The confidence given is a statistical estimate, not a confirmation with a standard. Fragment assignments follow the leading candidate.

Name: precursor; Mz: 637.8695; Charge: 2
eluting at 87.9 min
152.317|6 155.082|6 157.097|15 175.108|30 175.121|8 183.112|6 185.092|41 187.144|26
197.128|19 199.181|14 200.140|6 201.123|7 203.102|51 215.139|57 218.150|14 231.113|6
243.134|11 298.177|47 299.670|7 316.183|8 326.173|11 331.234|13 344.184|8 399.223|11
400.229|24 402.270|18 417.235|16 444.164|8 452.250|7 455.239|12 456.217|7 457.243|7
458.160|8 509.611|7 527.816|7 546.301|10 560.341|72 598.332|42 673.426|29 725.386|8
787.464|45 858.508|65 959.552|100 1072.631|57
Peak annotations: y(2) at 218.150 | y(3) at 331.234 | y(4) at 402.270 | y(6) at 560.341 | y(7) at 673.426 | y(8) at 787.464 | y(9) at 858.508 | y(10) at 959.552 | y(11) at 1072.631 | b(2) at 203.102 | b(3) at 316.183 | b(4) at 417.235 | y(2)-18 at 200.140 | y(2)-17 at 201.123 | y(11)-18^2 at 527.816 | b(2)-18 at 185.092 | b(3)-18 at 298.177 | b(4)-18 at 399.223 | a(2) at 175.108 | internal TL-28 at 187.144 | internal TL-18 at 197.128 | internal TL at 215.139
Peptide call: TTLTANIGTALAK (confidence 99%)
PTMs: none | Formula: C55H99N15O19 | Mass error: +0.2 ppm | Share of listed intensity explained: 76% | Protein match: Septum site-determining protein MinD (minD2, O67033)

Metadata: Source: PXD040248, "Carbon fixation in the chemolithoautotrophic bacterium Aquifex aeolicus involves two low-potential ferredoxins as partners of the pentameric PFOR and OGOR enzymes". Derived from Aquifex aeolicus. Experimental condition: strain: VF5; material: cells; medium: SME mineral medium with H2/CO2 and thiosulfate; time: late exponential phase; extract: soluble fraction. Digestion was done with trypsin. MS/MS on Q Exactive, fragmentation by HCD.